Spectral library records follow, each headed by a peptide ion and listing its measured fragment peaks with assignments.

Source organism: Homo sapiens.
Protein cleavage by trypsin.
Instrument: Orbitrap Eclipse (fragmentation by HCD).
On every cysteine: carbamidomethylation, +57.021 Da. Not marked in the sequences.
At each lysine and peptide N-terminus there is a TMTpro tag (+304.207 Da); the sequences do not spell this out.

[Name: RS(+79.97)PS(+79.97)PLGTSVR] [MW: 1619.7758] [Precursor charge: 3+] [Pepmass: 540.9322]
#Peak m/z	rel. int.	label
148.834	42
158.092	59	y1-NH3
167.081	53
175.118	261	y1
181.617	48
183.148	54
231.161	244	b1++
240.166	66
251.674	72
257.160	47	y2-NH3
260.679	104
265.671	541	b2-H3PO4++
274.186	43	y2
274.676	44
292.203	57
300.662	249
305.213	92	cleaved tag
314.198	108	b3-H3PO4++
314.660	414	b2++
348.708	371
357.714	488
374.724	73
376.287	75
388.691	65
397.697	925	b4-H3PO4++
404.282	156
451.319	85
469.610	58
469.938	122
474.249	75
475.613	417
481.617	724
487.620	149
488.768	43
491.781	65
502.267	73
508.272	328	precursor-H3PO4+++
514.276	141
519.287	274	y5
530.336	85	b2-H3PO4
585.332	44
616.310	44
623.838	43
626.847	49
632.371	80	y6
632.847	117
634.352	70
634.855	96
635.357	117
641.354	89
641.853	107
642.354	119
644.362	123
677.414	290
711.412	87	y7-H2O
712.398	55	y7-NH3
729.423	999	y7
798.444	75	y8-H3PO4
808.429	43
826.439	85
895.496	378	y9-H3PO4
913.506	91
919.555	43
964.517	44
ID confidence: near certain, 99%

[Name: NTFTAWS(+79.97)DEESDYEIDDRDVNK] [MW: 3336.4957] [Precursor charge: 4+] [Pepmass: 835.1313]
#Peak m/z	rel. int.	label
120.080	434	imm F
136.075	183	imm Y
159.091	999	imm W
167.081	94
181.614	357
230.170	185
233.128	193
261.123	111
272.171	92
305.214	238	cleaved tag
314.097	184
348.154	141
375.708	254
384.713	140
419.257	443	b1
443.140	93
451.319	225	y1
465.245	384
468.282	291	y5++
476.278	91
492.309	137	a2
502.294	119	b2-H2O
520.304	838	b2
525.796	441	y6++
565.362	189	y2
578.328	315
583.309	160	y7++
639.377	241	a3
639.851	162	y8++
664.431	86	y3
667.372	731	b3
671.345	260
704.372	208	y9++
724.393	147
738.358	411
740.424	104	a4
750.409	431	b4-H2O
768.419	701	b4
785.903	450	y10++
795.430	90
811.461	119	a5
821.445	233	b5-H2O
827.398	113
839.456	815	b5
843.416	143	y11++
886.932	384	y12++
895.462	119
904.431	168
922.442	210
942.949	102	y13-NH3++
951.453	189	y13++
951.953	247	y13++ isotope
1007.471	96	y14-NH3++
1015.973	85	y14++
1016.476	132	y14++ isotope
1023.518	156
1024.521	161
1035.524	123
1107.998	102	y16-H3PO4++
1108.500	213	y16-H3PO4++ isotope
1122.495	133
1370.663	107
1371.666	155
1415.677	88
ID confidence: near certain, 99%